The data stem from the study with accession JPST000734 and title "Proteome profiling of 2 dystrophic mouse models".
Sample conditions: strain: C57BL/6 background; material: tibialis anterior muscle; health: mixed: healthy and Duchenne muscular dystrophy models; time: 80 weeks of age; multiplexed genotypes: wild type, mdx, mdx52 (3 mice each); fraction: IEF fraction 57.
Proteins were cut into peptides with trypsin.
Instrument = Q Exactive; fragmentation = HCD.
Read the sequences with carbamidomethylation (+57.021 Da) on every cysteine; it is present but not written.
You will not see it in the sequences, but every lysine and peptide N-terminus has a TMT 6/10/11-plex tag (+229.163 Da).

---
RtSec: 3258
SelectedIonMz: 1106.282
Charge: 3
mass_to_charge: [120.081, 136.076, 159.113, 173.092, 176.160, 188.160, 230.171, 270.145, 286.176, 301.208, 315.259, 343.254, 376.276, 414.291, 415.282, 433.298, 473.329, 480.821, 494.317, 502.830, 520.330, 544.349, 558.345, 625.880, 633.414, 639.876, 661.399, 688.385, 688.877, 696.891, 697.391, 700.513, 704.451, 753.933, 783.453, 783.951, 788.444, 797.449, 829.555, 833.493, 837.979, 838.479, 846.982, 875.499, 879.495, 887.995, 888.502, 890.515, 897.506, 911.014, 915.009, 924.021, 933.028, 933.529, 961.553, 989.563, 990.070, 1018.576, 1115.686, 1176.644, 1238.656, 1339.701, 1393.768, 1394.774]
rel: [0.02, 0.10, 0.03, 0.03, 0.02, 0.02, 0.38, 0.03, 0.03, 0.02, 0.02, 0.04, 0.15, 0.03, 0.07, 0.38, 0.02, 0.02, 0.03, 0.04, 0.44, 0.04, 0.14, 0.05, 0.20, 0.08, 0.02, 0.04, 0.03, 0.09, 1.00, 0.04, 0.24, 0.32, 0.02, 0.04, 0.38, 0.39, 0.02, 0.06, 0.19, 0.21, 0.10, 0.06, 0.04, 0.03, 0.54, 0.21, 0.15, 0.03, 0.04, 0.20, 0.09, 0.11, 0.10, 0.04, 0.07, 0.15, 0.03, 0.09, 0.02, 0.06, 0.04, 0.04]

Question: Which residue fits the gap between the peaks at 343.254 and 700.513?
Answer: For a gap of 357.259, the match is lysine (K) with a TMT 6/10/11-plex tag, with residue mass 357.258.

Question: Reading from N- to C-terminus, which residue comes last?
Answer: Lysine, K.

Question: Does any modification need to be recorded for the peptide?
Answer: Nope.

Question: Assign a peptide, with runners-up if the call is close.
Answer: LKEGTQYDLSVTALYASGAGEALSGK
Assignment confidence: firm, 99%
Not ruled out: n/a

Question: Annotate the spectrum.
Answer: imm(Y) 136.076, int. TA 173.092, cleaved tag 230.171, int. TAL 286.176, a1 315.259, b1 343.254, y1 376.276, b3²⁺ 415.282, y2 433.298, b5²⁺ 494.317, y3 520.330, b6²⁺ 558.345, y4 633.414, b7²⁺ 639.876, b8-H2O²⁺ 688.385, b8-NH3²⁺ 688.877, b8²⁺ 697.391, b2 700.513, y5 704.451, b9²⁺ 753.933, b10-H2O²⁺ 788.444, b10²⁺ 797.449, b3 829.555, y6 833.493, b11-H2O²⁺ 837.979, b11-H2O²⁺ iso1 838.479, b11²⁺ 846.982, b12-H2O²⁺ 888.502, y7 890.515, b12²⁺ 897.506, b13-H2O²⁺ 924.021, b13²⁺ 933.028, b13²⁺ iso1 933.529, y8 961.553, b14²⁺ 989.563, b14²⁺ iso1 990.070, y9 1018.576, b6 1115.686, y11 1176.644, y12 1339.701, b8 1393.768, b8 iso1 1394.774

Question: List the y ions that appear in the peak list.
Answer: y1, y2, y3, y4, y5, y6, y7, y8, y9, y11 and y12.

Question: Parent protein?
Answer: Collagen alpha-1(XII) chain (Col12a1, Q60847), residues 873 to 898.

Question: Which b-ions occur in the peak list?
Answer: b1, b2, b3, b5, b6, b7, b8, b9, b10, b11, b12, b13 and b14.